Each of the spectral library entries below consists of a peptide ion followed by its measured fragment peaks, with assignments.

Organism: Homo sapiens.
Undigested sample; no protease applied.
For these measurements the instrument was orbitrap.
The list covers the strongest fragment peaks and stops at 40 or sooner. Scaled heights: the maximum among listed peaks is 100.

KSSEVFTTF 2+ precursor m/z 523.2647
* 74.059 <43> (imm T)
* 84.081 <37> (imm K-17)
* 86.097 <13>
* 120.081 <100> (imm F)
* 129.102 <19>
* 136.076 <5>
* 166.086 <95> (y1)
* 175.107 <7> (int. TT-28)
* 182.081 <3>
* 185.093 <7> (int. TT-18)
* 203.101 <9> (int. TT)
* 219.150 <5>
* 221.128 <6>
* 231.113 <5>
* 249.122 <11> (y2-18)
* 267.134 <42> (y2)
* 306.144 <5>
* 316.150 <4> (int. SEV)
* 332.160 <18>
* 381.194 <3> (b7-18^2)
* 403.182 <8> (int. SSEV)
* 432.212 <6> (b4)
* 503.283 <6> (a5)
* 513.265 <7> (b5-18)
* 531.276 <35> (b5)
* 614.311 <3> (y5)
* 632.331 <3>
* 650.347 <5> (a6)
* 660.334 <4> (b6-18)
* 669.326 <9>
* 678.344 <19> (b6)
* 761.382 <21> (b7-18)
* 762.375 <9>
* 768.394 <9>
* 779.391 <13> (b7)
* 844.422 <3>
* 862.429 <9> (b8-18)
* 880.433 <3> (b8)
* 881.426 <3>
* 1009.502 <6>
Posterior probability: 0.99

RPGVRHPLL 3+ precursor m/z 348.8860
* 84.081 <3>
* 86.097 <42> (imm L/I)
* 110.071 <20> (imm H)
* 129.102 <2>
* 132.102 <7> (y1)
* 136.075 <6>
* 137.064 <2>
* 141.102 <9>
* 157.111 <2>
* 157.133 <18>
* 169.097 <4>
* 183.149 <15> (int. PL-28)
* 185.128 <6>
* 211.144 <4> (int. PL)
* 245.185 <2> (y2)
* 254.868 <9>
* 271.115 <3>
* 272.878 <2>
* 325.870 <3>
* 329.207 <2>
* 330.848 <3>
* 363.154 <2>
* 410.250 <2> (b4)
* 511.298 <3>
* 524.330 <9>
* 550.355 <6>
* 566.350 <34> (b5)
* 575.383 <3>
* 643.379 <3>
* 658.392 <3>
* 675.415 <19> (a6)
* 686.389 <13> (b6-17)
* 692.369 <40>
* 703.409 <100> (b6)
* 789.426 <29>
* 800.463 <14> (b7)
* 868.521 <3>
* 885.555 <79> (a8)
* 913.545 <9> (b8)
* 1044.624 <7>
Posterior probability: 0.99